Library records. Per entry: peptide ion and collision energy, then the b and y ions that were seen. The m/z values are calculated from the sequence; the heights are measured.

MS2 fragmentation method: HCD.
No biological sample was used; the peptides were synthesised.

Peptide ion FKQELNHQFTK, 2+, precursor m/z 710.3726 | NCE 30
1) (147.113,22) y1+
2) (248.160,31) y2+
3) (276.171,73) b2+
4) (395.229,29) y3+
5) (404.229,40) b3+
6) (449.233,2) b7++
7) (513.262,11) b8++
8) (523.287,26) y4+
9) (533.272,12) b4+
10) (572.791,36) y9++
11) (586.796,12) b9++
12) (636.838,70) y10++
13) (637.320,39) b10++
14) (646.356,21) b5+
15) (660.346,31) y5+
16) (760.399,3) b6+
17) (774.389,42) y6+
18) (887.473,46) y7+
19) (897.458,27) b7+
20) (1016.516,66) y8+
21) (1025.516,21) b8+
22) (1144.575,100) y9+
23) (1172.585,19) b9+
24) (1273.632,9) b10+

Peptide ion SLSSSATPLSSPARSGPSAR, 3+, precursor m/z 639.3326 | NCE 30
1) (175.119,3) y1+
2) (201.123,53) b2+
3) (288.155,16) b3+
4) (533.257,3) b6+
5) (536.778,4) y11++
6) (574.294,4) y6+
7) (593.320,3) y12++
8) (641.847,100) y13++
9) (692.371,40) y14++
10) (727.889,38) y15++
11) (771.405,34) y16++
12) (814.921,41) y17++
13) (858.437,99) y18++

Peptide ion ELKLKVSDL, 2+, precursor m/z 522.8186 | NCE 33
1) (132.102,52) y1+
2) (243.134,15) b2+
3) (247.129,55) y2+
4) (334.161,18) y3+
5) (371.229,7) b3+
6) (399.758,4) b7++
7) (401.755,44) y7++
8) (433.229,12) y4+
9) (457.271,79) b8++
10) (458.297,26) y8++
11) (484.313,15) b4+
12) (561.324,71) y5+
13) (612.408,6) b5+
14) (674.408,100) y6+
15) (711.476,12) b6+
16) (798.508,6) b7+
17) (802.503,85) y7+
18) (913.535,18) b8+
19) (915.587,2) y8+

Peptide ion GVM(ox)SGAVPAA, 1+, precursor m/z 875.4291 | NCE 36
1) (157.097,36) b2+
2) (161.092,4) y2+
3) (258.145,100) y3+
4) (304.133,72) b3+
5) (357.213,21) y4+
6) (391.165,9) b4+
7) (448.186,17) b5+
8) (519.223,68) b6+
9) (618.292,7) b7+

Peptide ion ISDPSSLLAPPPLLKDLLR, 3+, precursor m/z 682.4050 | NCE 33
1) (175.119,5) y1+
2) (201.123,3) b2+
3) (316.150,1) b3+
4) (322.708,1) y5++
5) (401.287,9) y3+
6) (413.203,23) b4+
7) (484.319,18) y8++
8) (500.235,2) b5+
9) (516.314,5) y4+
10) (532.845,100) y9++
11) (581.371,5) y10++
12) (587.267,5) b6+
13) (644.409,7) y5+
14) (700.351,8) b7+
15) (757.493,6) y6+
16) (817.006,14) y15++
17) (870.577,5) y7+
18) (967.630,28) y8+
19) (981.525,9) b10+
20) (1064.683,83) y9+
21) (1161.735,2) y10+

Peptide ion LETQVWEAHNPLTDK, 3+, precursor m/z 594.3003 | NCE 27
1) (147.113,3) y1+
2) (243.134,37) b2+
3) (262.140,3) y2+
4) (344.182,4) b3+
5) (344.187,4) y6++
6) (363.187,3) y3+
7) (412.717,2) y7++
8) (448.235,5) y8++
9) (472.240,1) b4+
10) (476.271,1) y4+
11) (512.757,3) y9++
12) (571.309,2) b5+
13) (573.324,8) y5+
14) (604.788,1) b10++
15) (605.796,23) y10++
16) (655.330,23) y11++
17) (687.367,6) y6+
18) (719.360,11) y12++
19) (757.388,1) b6+
20) (769.884,100) y13++
21) (817.894,1) b14++
22) (824.426,5) y7+
23) (834.405,24) y14++
24) (886.430,1) b7+
25) (895.463,5) y8+
26) (1024.506,4) y9+
27) (1210.585,6) y10+
28) (1309.654,2) y11+